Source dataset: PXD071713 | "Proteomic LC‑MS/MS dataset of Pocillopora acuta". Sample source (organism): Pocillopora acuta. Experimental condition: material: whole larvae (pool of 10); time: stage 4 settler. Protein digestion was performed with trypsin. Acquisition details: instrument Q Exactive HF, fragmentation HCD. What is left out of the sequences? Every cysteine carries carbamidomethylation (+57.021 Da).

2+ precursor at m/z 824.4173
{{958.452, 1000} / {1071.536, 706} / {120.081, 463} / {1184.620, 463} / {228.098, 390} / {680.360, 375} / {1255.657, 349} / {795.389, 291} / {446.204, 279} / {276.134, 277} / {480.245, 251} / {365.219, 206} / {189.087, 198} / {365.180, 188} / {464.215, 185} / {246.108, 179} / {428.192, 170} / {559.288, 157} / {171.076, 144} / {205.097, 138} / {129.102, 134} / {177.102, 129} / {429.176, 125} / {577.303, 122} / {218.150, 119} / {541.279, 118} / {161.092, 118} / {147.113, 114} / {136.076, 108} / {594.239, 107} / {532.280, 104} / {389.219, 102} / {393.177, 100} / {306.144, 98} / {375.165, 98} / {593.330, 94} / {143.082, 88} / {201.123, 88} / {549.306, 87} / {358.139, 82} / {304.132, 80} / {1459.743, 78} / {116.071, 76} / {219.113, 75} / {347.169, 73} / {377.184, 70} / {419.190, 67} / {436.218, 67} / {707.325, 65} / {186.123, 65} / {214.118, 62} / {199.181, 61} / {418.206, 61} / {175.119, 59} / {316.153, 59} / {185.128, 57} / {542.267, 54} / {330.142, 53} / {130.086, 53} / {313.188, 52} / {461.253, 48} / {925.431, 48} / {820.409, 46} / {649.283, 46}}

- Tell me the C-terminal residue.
  K = lysine.

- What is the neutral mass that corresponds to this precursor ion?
  M = (m/z − 1.00728) × 2 = 1646.820 Da.

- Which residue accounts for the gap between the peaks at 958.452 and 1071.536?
  The peaks are 113.084 apart, matching leucine or isoleucine (L/I) with residue mass 113.084.

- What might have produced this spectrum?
  STGFALIYDSLDFAK
Confidence: 99%

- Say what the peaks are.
  120.081 = immonium F, 129.102 = y1-H2O, 130.086 = y1-NH3, 136.076 = immonium Y, 147.113 = y1, 161.092 = a2, 171.076 = b2-H2O, 177.102 = int GF-CO, 185.128 = int AL, 189.087 = b2, 201.123 = y2-NH3, 205.097 = int GF, 218.150 = y2, 219.113 = int FA, 228.098 = b3-H2O, 246.108 = b3, 276.134 = int GFA, 306.144 = int TGF, 316.153 = int DSL, 365.180 = a4, 365.219 = y3, 375.165 = b4-H2O, 377.184 = int TGFA, 389.219 = int GFAL, 393.177 = b4, 436.218 = a5, 446.204 = b5-H2O, 464.215 = b5, 480.245 = y4, 549.306 = a6, 559.288 = b6-H2O, 577.303 = b6, 593.330 = y5, 680.360 = y6, 795.389 = y7, 958.452 = y8, 1071.536 = y9, 1184.620 = y10, 1255.657 = y11, 1459.743 = y13